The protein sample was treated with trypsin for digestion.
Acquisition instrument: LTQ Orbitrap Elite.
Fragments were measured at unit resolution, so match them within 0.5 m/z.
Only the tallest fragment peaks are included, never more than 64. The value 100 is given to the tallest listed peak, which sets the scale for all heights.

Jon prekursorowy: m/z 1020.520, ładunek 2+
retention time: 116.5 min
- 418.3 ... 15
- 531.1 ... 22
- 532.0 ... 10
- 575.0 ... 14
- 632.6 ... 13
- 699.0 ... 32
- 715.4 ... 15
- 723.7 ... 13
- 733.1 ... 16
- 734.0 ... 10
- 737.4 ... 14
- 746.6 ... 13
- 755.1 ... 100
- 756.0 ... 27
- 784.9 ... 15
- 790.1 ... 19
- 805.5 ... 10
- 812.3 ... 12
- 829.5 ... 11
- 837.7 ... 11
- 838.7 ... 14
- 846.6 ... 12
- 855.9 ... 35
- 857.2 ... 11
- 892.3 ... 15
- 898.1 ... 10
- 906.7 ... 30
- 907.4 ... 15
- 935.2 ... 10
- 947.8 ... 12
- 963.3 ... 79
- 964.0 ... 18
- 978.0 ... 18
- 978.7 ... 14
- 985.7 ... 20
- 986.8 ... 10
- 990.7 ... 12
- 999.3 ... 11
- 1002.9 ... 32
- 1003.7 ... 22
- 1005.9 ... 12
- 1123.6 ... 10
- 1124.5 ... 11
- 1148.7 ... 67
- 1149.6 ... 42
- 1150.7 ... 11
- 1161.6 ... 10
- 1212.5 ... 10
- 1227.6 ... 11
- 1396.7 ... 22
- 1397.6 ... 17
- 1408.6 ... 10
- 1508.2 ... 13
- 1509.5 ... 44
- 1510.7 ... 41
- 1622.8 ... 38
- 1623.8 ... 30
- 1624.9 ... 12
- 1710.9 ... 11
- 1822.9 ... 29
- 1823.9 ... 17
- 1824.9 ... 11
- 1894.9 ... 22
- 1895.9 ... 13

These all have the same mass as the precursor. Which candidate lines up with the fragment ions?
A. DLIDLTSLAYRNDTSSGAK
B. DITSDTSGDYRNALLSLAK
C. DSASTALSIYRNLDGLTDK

B fits best. The number of matched b and y ions is 5 for A, 21 for B and 6 for C.

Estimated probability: 0.99
Peak labels: 418.3 is y4, 531.1 is y5, 532.0 is y5 iso1, 575.0 is y10 2+, 632.6 is y11 2+, 699.0 is b13 2+, 715.4 is y7, 755.1 is y14 2+, 829.5 is y8, 855.9 is y16 2+, 892.3 is b9, 906.7 is y17 2+, 963.3 is y18 2+, 985.7 is y9, 986.8 is y9 iso1, 1148.7 is y10, 1149.6 is y10 iso1, 1396.7 is b13, 1397.6 is b13 iso1, 1509.5 is b14, 1510.7 is b14 iso1, 1622.8 is b15, 1710.9 is y16, 1822.9 is b17, 1823.9 is b17 iso1